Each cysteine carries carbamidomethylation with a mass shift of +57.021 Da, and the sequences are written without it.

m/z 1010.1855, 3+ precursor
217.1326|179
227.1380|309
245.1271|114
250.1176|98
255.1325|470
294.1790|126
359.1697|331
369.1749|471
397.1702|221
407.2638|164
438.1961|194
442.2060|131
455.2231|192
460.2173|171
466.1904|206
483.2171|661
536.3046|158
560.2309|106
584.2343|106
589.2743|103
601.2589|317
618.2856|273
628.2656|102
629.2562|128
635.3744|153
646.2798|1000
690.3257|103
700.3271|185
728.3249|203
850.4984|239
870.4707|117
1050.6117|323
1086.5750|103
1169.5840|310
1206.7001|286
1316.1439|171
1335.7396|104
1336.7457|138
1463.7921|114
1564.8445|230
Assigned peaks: 294.1790: y2, 407.2638: y3, 536.3046: y4, 635.3744: y5, 850.4984: y7, 1050.6117: y9, 1206.7001: y11, 1335.7396: y12, 1463.7921: y13, 1564.8445: y14, 255.1325: b2, 369.1749: b3, 483.2171: b4, 646.2798: b5, 466.1904: b4-NH3, 628.2656: b5-H2O, 629.2562: b5-NH3, 728.3249: b6-NH3, 227.1380: a2, 455.2231: a4, 618.2856: a5, 217.1326: internal-PF-CO, 245.1271: internal-PF, 359.1697: internal-PFN, 460.2173: internal-PFNT, 1336.7457: y12 13C
ID: (+26.02)-LDNNYVLPFNTFTQEGVTVSKVELFK, probability 0.85
Theoretical neutral mass: 3027.5593 Da
Error: -8.1 ppm
Matched intensity: 75%
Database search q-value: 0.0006
Measured neutral mass: 3027.535 Da
Stretches of unproven order: L1-D2, V6-F12, G16-V17, T18-V19, S20-K21, F25-K26

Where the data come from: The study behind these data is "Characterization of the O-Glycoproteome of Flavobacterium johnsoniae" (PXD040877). Sample source (organism): Flavobacterium johnsoniae UW101. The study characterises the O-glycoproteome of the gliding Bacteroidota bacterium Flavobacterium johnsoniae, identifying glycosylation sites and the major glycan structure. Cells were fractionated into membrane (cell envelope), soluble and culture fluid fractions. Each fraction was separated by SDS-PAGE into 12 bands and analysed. Sample details: strain: UW101; material: soluble fraction; extract: SDS-PAGE gel bands, trypsin digest. Digestion was done with trypsin. Source instrument: Orbitrap Fusion Lumos.